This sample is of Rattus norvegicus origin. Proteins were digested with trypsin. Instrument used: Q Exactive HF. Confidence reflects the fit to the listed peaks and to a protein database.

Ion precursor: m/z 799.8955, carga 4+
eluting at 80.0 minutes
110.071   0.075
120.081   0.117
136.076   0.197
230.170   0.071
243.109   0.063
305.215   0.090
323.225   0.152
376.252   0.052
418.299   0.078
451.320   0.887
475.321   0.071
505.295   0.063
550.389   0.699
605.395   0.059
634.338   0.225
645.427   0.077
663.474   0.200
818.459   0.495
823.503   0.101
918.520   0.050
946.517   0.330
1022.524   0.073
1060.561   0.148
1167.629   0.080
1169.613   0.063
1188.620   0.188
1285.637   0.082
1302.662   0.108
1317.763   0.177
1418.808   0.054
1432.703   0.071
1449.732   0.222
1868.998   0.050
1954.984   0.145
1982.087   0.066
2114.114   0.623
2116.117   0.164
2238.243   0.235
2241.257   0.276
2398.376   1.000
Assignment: (tmtpro)-AEEALQNQNFTDYSVDDEC(cam)LVK(tmtpro) (confident, 99%)
Modifications: a TMTpro tag on the N-terminus, carbamidomethylation on C19 and a TMTpro tag on K22
Molecular formula: C125[13C]14H216N30[15N]4O49S
Backbone bonds with an ion: 13 of 21
Protein match: Tetratricopeptide repeat protein 39B (Ttc39b, D3ZC96)
Observed mass: 3195.553 Da
Residues the ladder does not order: A4-L5, T11-E18
Explained peaks:
110.071   0.075 = unassigned
120.081   0.117 = Imm-F
136.076   0.197 = Imm-Y
230.170   0.071 = unassigned
243.109   0.063 = int QN
305.215   0.090 = tag ion
323.225   0.152 = unassigned
376.252   0.052 = b1
418.299   0.078 = unassigned
451.320   0.887 = y1
475.321   0.071 = unassigned
505.295   0.063 = b2
550.389   0.699 = y2
605.395   0.059 = unassigned
634.338   0.225 = b3
645.427   0.077 = unassigned
663.474   0.200 = y3
818.459   0.495 = b5
823.503   0.101 = y4
918.520   0.050 = a6
946.517   0.330 = b6
1022.524   0.073 = unassigned
1060.561   0.148 = b7
1167.629   0.080 = unassigned
1169.613   0.063 = unassigned
1188.620   0.188 = b8
1285.637   0.082 = b9-NH3
1302.662   0.108 = b9
1317.763   0.177 = unassigned
1418.808   0.054 = unassigned
1432.703   0.071 = b10-NH3
1449.732   0.222 = b10
1868.998   0.050 = unassigned
1954.984   0.145 = unassigned
1982.087   0.066 = unassigned
2114.114   0.623 = unassigned
2116.117   0.164 = unassigned
2238.243   0.235 = unassigned
2241.257   0.276 = unassigned
2398.376   1.000 = unassigned